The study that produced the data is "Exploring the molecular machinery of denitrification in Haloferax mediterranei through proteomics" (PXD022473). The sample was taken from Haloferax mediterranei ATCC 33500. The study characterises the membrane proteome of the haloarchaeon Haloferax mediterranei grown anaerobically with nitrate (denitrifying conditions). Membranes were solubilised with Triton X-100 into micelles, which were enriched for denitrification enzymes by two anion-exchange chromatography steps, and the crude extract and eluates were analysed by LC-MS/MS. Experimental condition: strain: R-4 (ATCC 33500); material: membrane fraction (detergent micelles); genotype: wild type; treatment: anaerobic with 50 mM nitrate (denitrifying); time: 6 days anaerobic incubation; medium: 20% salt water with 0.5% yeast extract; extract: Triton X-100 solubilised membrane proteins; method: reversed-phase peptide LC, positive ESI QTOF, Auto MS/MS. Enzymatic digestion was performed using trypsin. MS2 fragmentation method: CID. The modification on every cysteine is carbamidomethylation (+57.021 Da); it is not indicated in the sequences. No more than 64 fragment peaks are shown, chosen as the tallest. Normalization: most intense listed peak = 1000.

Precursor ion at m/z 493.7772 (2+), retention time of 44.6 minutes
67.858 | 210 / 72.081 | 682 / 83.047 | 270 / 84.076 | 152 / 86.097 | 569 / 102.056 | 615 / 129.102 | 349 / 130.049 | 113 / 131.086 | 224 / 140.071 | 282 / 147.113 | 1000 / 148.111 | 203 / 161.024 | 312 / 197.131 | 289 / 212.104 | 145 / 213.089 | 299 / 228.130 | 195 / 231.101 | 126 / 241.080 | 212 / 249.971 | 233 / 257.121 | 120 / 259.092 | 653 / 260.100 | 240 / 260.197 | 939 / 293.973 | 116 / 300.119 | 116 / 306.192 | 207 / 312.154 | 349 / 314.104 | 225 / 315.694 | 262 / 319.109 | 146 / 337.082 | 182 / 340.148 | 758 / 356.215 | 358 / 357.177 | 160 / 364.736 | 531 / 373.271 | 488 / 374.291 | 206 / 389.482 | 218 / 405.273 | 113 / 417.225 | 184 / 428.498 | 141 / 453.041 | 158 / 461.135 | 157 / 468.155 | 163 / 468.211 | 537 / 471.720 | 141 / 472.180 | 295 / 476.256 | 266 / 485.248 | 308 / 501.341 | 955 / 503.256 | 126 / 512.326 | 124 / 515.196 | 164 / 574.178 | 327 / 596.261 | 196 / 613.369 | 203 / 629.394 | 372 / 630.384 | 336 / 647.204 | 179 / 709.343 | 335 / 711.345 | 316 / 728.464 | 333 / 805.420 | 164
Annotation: 147.113 [y1+]; 260.197 [y2+]; 501.341 [y4+]; 629.394 [y5+]; 728.464 [y6+]; 364.736 [y6++]; 259.092 [b2+]; 129.102 [y1-H2O+]; 241.080 [b2-H2O+]; 340.148 [b3-H2O+]; 468.211 [b4-H2O+]; 596.261 [b5-H2O+]; 709.343 [b6-H2O+]; 102.056 [a1+]; 357.177 [internal-EVQ]; 72.081 [immonium V]; 86.097 [immonium L/I]
Candidates, best first:
#1 EEVQQLLK 0.98
Modifications: none; Molecular formula: C43H75N11O15; Calculated monoisotopic mass: 985.5444 Da; Error: -4.6 ppm; Matched intensity: 48%; Bond coverage: 5 of 7; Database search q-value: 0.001; From protein: Elongation factor 1-alpha (tef1A, I3R792); Residues: 162-169; Organism: Haloferax mediterranei; Measured neutral mass: 985.540 Da; Stretches of unproven order: Q5-L6